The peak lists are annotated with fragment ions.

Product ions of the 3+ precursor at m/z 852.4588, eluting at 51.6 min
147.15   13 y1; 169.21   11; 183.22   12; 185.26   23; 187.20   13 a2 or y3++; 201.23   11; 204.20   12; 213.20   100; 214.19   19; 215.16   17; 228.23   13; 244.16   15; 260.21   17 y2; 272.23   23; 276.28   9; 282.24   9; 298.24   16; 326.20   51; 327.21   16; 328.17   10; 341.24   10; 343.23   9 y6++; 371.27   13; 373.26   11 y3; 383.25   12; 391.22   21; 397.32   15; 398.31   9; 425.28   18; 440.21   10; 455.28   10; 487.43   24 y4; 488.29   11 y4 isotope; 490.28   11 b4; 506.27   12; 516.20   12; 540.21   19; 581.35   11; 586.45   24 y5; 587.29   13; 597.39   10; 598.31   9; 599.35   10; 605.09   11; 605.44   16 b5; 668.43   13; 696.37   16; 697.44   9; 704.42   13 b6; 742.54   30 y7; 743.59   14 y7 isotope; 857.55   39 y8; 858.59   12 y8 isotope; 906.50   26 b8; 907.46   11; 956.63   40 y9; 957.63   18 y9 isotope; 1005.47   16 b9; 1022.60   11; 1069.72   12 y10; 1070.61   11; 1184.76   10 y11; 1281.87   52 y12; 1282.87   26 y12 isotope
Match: VDFQDVSDVLGVPDIVDGVVNILK
Estimated confidence: firm, 99%
Modifications: none | Theoretical neutral mass: 2554.3530 Da | Precursor mass error: +0.6 ppm | Explained intensity: 41% | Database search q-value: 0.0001 | Protein: Uncharacterized protein LOC410829 isoform X1 (LOC410829, A0A7M7MWZ2)

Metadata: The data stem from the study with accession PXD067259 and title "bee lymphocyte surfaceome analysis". Organism(s): Apis mellifera. Recorded for this sample: material: hemocytes; extract: cell-surface tryptic shaving peptides. Digestion of the proteins employed trypsin. Fragmentation: HCD; instrument: Orbitrap Exploris 240. Low-resolution MS/MS; allow 0.5 m/z on fragment masses.